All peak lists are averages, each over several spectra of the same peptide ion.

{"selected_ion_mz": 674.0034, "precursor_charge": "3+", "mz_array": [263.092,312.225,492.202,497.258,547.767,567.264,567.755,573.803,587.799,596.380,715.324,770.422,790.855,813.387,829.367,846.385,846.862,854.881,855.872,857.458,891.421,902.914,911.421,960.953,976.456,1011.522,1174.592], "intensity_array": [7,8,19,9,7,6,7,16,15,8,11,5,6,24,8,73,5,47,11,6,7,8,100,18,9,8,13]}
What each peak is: y4 492.202 | y7 846.385 | y13²⁺ 790.855 | y14²⁺ 854.881 | y15²⁺ 911.421 | y16²⁺ 960.953 | b3 312.225 | b5 596.380 | b9 1011.522 | b10 1174.592 | b10²⁺ 587.799 | y7-NH3 829.367 | y15-NH3²⁺ 902.914 | b9-H2O²⁺ 497.258 | internal PEKPD 567.264
What it could be: {"VVIQRPGC(cam)TYPEKPDFN": "99%"}
Elemental formula: C90H138N24O27S | Monoisotopic mass: 2018.9884 Da | Residues whose order the peaks leave open: P6-T9, P11-K13, P14-N17

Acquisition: The sample derives from Zea mays. Fragmentation used: CID.